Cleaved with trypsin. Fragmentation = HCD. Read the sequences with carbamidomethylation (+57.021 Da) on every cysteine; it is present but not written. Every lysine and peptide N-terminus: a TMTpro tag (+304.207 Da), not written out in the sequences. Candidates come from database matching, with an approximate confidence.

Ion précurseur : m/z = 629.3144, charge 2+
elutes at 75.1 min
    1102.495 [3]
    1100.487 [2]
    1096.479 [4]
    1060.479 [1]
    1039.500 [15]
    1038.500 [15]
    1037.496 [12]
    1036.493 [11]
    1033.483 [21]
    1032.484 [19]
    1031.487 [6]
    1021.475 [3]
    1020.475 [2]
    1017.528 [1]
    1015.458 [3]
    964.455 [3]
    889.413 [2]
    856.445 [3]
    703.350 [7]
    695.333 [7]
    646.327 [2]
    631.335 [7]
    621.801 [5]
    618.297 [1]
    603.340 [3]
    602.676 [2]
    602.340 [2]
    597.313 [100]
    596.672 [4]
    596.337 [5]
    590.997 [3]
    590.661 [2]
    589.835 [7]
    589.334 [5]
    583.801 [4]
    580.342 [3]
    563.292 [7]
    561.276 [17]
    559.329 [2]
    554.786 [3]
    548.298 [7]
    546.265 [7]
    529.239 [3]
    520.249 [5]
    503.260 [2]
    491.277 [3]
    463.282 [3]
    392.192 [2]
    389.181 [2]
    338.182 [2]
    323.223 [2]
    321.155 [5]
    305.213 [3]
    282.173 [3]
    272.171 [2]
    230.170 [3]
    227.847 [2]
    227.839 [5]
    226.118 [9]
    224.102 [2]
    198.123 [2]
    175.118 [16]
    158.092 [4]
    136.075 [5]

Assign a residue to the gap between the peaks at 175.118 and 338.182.
For a gap of 163.064, the match is tyrosine (Y), with residue mass 163.063.

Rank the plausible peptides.
GEGM(ox)PQYR (confidence 0.99)

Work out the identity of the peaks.
136.08 immonium Y, 158.09 y(1)-17, 175.12 y(1), 305.21 intact tag, 321.16 y(2)-17, 338.18 y(2), 463.28 a(2), 491.28 b(2), 546.27 y(4)-17, 548.30 b(3), 563.29 y(4), 597.31 p-64^2+, 631.34 b(4)-64, 646.33 y(5)-64, 695.33 b(4), 703.35 y(6)-64, 856.45 b(6)-64

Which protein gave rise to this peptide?
DnaJ homolog subfamily A member 2 (DNAJA2, O60884), residues 314 to 321.

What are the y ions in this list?
y1, y2 and y4.

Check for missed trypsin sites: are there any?
No missed cleavages.

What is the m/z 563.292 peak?
Peak at m/z 563.292, assigned y(4): the last 4 residues (PQYR), charge 1+.